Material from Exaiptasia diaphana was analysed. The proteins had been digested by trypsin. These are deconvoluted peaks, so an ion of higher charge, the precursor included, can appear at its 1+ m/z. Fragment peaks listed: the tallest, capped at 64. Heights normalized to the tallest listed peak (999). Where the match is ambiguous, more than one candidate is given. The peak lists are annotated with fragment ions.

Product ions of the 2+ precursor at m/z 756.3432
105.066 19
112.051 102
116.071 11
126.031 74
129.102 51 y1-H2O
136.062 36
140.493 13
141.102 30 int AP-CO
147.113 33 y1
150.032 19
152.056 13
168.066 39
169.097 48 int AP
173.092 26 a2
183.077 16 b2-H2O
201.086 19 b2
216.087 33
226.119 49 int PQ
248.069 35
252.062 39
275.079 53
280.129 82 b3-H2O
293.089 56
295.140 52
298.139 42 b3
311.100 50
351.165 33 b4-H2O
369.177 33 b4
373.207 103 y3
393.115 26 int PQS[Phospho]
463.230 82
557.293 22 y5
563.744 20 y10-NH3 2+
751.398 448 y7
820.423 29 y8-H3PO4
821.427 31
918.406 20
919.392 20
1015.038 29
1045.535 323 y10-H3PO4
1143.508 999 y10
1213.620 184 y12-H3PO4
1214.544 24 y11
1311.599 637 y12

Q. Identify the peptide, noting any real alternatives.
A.
  EAPAPQS[Phospho]PPPSPEK [very strong]

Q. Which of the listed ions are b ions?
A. b2, b3 and b4.

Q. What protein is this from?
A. Anoctamin (A0A913Y8U2), residues 677 to 690.